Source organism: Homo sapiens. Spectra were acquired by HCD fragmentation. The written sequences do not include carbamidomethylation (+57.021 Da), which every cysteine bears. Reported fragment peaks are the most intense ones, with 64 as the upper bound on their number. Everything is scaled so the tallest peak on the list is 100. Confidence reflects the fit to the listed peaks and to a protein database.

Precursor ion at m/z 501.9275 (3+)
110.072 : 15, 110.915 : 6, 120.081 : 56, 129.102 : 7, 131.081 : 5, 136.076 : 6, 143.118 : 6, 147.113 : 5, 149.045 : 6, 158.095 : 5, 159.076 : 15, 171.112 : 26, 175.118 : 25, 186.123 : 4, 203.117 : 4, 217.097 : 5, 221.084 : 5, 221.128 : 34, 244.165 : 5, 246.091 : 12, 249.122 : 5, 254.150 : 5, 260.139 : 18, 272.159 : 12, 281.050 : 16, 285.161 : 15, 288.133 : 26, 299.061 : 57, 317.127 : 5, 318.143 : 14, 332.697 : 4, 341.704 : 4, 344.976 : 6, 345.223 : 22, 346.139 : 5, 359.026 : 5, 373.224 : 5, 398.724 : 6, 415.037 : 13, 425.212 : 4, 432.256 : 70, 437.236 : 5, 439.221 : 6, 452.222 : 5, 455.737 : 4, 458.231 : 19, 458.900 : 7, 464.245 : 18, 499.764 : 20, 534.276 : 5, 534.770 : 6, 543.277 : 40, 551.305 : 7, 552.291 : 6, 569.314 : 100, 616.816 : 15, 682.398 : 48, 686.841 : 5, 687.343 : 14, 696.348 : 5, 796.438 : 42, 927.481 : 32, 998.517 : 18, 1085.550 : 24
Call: IGTFSAMNLHSGLR
Conf.: firm, 99%
Modifications: none
Formula: C65H106N20O19S
Theoretical neutral mass: 1502.7664 Da
Precursor error: -3.8 ppm
Bonds covered: 11 of 13
Measured neutral mass: 1502.761 Da
Order not fixed by the main ion series: I1-G2, G12-L13
What each peak is:
mz,ion
110.072,Imm-H
120.081,Imm-F
131.081,int. GT-CO
143.118,a2
159.076,int. GT
171.112,b2
175.118,y1
221.128,int. TF-CO
244.165,a3
246.091,int. MN
249.122,int. TF
254.150,b3-H2O
272.159,b3
285.161,y5^2
317.127,int. AMN
332.697,y6-H2O^2
341.704,y6^2
345.223,y3
398.724,y7^2
432.256,y4
452.222,int. NLHS
464.245,y8^2
499.764,y9^2
534.276,y10-H2O^2
534.770,y10-NH3^2
543.277,y10^2
551.305,y5-H2O
552.291,y5-NH3
569.314,y5
616.816,y11^2
682.398,y6
686.841,y13-H2O^2
796.438,y7
927.481,y8
998.517,y9
1085.550,y10